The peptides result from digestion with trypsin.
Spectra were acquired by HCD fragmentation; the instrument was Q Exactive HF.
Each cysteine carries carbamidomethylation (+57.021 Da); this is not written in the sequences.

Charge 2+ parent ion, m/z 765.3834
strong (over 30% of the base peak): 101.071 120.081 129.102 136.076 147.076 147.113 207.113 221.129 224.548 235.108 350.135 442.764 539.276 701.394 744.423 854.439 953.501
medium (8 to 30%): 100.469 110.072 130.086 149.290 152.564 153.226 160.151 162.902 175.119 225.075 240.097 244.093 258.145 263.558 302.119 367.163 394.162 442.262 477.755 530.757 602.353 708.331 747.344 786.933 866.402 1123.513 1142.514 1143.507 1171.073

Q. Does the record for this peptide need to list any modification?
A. Nope.

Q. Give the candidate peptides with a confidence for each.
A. AYDQVVHDVDLQK (confidence 0.99)

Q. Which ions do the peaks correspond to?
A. Imm-Q at 101.071, Imm-H at 110.072, y1-H2O+ at 129.102, y1-NH3+ at 130.086, Imm-Y at 136.076, y1+ at 147.113, a2+ at 207.113, b2+ at 235.108, y2-NH3+ at 258.145, b3+ at 350.135, y5+ at 602.353, y7+ at 854.439, y8+ at 953.501, b10+ at 1142.514

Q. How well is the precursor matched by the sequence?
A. The m/z calculates to 765.3834, so the error is 0.0 ppm.

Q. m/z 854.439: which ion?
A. It is y7+ at m/z 854.439: the last 7 residues (HDVDLQK), charge 1+.